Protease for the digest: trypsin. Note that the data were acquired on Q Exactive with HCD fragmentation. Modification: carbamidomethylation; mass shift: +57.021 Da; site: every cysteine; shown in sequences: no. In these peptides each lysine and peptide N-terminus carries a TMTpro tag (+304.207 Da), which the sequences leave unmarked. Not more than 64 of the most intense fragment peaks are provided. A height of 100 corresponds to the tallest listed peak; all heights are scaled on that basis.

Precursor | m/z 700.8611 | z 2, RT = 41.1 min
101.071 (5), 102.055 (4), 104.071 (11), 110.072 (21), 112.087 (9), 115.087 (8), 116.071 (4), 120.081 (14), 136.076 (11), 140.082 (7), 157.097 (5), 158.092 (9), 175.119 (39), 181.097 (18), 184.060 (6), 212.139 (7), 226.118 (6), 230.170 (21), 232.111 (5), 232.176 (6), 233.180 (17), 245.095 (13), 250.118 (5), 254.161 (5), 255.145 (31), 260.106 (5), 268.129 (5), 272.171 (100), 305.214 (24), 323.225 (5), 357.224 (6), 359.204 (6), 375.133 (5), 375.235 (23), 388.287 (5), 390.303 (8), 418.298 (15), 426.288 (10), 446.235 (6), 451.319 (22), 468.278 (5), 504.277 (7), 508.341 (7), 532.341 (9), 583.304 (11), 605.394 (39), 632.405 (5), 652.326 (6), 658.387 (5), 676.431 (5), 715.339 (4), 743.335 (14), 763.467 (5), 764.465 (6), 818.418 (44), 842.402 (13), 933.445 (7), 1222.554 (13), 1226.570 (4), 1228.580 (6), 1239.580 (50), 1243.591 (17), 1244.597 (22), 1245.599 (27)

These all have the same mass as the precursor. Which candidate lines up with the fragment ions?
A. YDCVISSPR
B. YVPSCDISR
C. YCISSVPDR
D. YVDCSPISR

YDCVISSPR, choice A. b and y ions that find a matching peak: 11 for A, 4 for B, 3 for C and 5 for D.

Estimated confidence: 99%
Peaks accounted for:
y1 175.119
y2 272.171
y3 359.204
y4 446.235
y6 658.387
y7 818.418
y8 933.445
b1 468.278
b2 583.304
b3 743.335
b4 842.402
y1-NH3 158.092
y2-H2O 254.161
y2-NH3 255.145
a3 715.339
internal-DCV 375.133
imm(R-NH3) 112.087
imm(Y) 136.076
cleaved tag 305.214